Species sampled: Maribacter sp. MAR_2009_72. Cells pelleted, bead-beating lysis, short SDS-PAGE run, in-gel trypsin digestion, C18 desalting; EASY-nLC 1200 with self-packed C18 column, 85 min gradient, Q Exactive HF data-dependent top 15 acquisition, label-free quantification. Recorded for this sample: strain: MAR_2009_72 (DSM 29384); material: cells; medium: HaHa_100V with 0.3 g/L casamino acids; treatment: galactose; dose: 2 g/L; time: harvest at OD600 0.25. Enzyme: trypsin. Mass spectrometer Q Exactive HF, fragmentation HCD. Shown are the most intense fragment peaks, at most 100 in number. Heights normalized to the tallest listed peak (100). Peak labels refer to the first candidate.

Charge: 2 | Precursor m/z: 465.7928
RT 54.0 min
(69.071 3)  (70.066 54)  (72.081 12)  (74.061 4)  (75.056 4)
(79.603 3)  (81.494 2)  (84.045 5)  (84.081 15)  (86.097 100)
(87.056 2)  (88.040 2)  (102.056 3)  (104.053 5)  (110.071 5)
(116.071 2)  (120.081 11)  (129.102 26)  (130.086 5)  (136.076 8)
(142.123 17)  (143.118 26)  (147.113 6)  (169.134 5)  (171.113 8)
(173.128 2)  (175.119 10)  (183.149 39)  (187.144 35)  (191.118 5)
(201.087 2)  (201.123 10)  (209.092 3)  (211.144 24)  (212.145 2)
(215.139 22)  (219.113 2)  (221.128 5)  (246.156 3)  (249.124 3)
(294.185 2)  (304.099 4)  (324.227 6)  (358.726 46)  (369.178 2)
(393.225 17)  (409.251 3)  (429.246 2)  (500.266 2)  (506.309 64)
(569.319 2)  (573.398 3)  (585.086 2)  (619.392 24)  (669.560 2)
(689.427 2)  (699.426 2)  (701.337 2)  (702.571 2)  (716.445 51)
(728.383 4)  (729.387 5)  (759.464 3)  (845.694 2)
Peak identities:
| m/z | ion |
|---|---|
| 175.12 | y1 +R |
| 246.16 | y2 +A |
| 393.23 | y3 +F |
| 506.31 | y4 +L |
| 619.39 | y5 +L |
| 716.45 | y6 +P |
| 358.73 | y6(2+) |
| 409.25 | y7(2+) +T |
| 215.14 | b2 +IT |
| 699.43 | y6-NH3 |
| 187.14 | a2 |
| 183.15 | int PL-CO |
| 191.12 | int FA-CO |
| 211.14 | int PL |
| 219.11 | int FA |
| 324.23 | int PLL |
| 70.07 | P immonium |
| 74.06 | T immonium |
| 86.10 | L/I immonium |
| 120.08 | F immonium |
Rank 1: ITPLLFAR, 99%
PTMs: none
Monoisotopic mass: 929.5698 Da
Share of listed intensity explained: 69%
Bond coverage: 7 of 7
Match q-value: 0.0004
Precursor neutral mass: 929.571 Da